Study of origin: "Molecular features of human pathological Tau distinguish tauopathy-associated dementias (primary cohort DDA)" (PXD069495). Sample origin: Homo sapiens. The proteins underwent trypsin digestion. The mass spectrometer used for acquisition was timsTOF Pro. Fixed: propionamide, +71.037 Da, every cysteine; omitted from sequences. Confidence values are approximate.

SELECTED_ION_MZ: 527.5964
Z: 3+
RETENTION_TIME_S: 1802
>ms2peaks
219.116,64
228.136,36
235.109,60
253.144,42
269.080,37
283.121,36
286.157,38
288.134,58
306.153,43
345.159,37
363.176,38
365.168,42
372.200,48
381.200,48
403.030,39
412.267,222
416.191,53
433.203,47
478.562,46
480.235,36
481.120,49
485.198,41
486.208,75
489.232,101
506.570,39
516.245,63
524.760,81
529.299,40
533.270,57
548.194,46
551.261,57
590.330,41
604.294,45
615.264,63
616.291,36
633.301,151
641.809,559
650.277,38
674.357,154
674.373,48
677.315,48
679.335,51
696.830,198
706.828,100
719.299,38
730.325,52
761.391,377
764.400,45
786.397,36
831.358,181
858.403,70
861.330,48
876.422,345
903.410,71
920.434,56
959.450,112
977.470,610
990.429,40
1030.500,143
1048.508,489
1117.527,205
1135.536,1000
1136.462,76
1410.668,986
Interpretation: AVGAFSATDSFDHKK
Probability: 99%
PTMs: none; Elemental formula: C70H105N19O23; Calculated monoisotopic mass: 1579.7631 Da; Explained intensity: 75%; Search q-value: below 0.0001; Order taken from the database: A1-V2, F11-D12, H13-K15
Interpreted peaks: 1135.536 -> y10 | 1410.668 -> y13 | 977.470 -> y8 | 641.809 -> y11++ | 1048.508 -> y9 | 761.391 -> y6 | 876.422 -> y7 | 412.267 -> y3 | 1117.527 -> y10-H2O | 696.830 -> y13-H2O++ | 674.357 -> y5 | 633.301 -> y11-NH3++ | 1030.500 -> y9-H2O | 959.450 -> y8-H2O | 489.232 -> y8++ | 524.760 -> y9++ | 858.403 -> y7-H2O | 516.245 -> y9-NH3++ | 235.109 -> internal-FS | 533.270 -> b6 | 381.200 -> y6++ | 372.200 -> y6-H2O++ | 228.136 -> b3 | 480.235 -> y8-H2O++